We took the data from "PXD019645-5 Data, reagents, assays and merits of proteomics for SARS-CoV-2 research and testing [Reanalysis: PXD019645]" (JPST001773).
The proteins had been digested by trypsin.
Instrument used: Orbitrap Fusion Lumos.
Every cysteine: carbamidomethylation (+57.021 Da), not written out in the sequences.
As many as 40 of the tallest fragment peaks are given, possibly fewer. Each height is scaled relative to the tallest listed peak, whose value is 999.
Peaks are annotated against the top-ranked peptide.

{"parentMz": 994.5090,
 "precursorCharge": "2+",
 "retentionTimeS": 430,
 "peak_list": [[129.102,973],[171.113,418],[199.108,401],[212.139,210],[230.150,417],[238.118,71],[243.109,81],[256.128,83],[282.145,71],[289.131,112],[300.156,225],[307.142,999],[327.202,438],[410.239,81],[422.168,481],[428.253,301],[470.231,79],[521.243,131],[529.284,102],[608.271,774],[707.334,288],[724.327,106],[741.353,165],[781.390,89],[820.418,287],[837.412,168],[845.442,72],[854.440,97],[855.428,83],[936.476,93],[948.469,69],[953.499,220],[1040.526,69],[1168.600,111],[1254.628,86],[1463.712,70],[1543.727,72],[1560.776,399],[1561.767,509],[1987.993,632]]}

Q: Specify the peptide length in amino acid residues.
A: 18 residues.

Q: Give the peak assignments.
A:
307.142	y2 +CK
422.168	y3 +D
521.243	y4 +V
608.271	y5 +S
707.334	y6 +V
820.418	y7 +L
948.469	y8 +Q
1463.712	y13
1560.776	y14 +P
199.108	b2 +TP
300.156	b3 +T
428.253	b4 +K
1040.526	b10
1168.600	b11 +Q
129.102	y1-H2O
289.131	y2-H2O
1543.727	y14-NH3
282.145	b3-H2O
410.239	b4-H2O
171.113	a2
212.139	int. TK-H2O
230.150	int. TK
243.109	int. NQ
327.202	int. PTK
1561.767	y14 isotope

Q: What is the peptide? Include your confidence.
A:
- TPTKPSSLNNQLVSVDCK: 99%

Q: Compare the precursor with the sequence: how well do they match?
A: From the calculated m/z, 994.5095, an error of -0.5 ppm follows.